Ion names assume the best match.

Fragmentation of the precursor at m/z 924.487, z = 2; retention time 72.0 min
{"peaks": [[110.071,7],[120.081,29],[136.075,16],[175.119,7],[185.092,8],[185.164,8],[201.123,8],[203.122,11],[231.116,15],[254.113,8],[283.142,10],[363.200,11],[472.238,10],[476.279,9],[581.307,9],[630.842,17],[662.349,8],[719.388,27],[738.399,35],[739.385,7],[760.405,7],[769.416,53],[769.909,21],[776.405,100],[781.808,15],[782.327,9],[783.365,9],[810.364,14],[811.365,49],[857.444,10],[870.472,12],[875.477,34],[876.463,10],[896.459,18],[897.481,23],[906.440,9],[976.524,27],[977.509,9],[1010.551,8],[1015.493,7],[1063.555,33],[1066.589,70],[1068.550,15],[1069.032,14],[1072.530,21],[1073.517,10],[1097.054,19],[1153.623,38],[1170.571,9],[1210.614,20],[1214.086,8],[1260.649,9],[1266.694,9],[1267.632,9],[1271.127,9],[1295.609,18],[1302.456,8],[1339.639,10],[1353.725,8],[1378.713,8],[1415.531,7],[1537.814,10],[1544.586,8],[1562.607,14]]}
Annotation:
- y1+, 175.12
- y7+, 769.42
- y8+, 870.47
- y10+, 1066.59
- y11+, 1153.62
- y12+, 1266.69
- y13+, 1353.73
- y15+, 1537.81
- y15-H2O++, 760.41
- a2+, 283.14
- PSSLS internal, 472.24
- imm. F, 120.08
- imm. Y, 136.08
Sequences that fit:
  YFPSSLSPVTPSEALPR | very strong, 99%
Modifications: none | Theoretical neutral mass: 1846.9465 Da | Bonds covered: 8 of 16 | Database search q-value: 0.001

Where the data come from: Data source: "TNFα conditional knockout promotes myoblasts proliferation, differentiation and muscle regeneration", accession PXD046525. Derived from Mus musculus. Sample conditions: material: primary myoblasts; genotype: floxed control (Tnf flox); time: 2 days differentiation; extract: nuclear protein fraction. For digestion, trypsin was used. MS/MS on Orbitrap Exploris 480, fragmentation by HCD.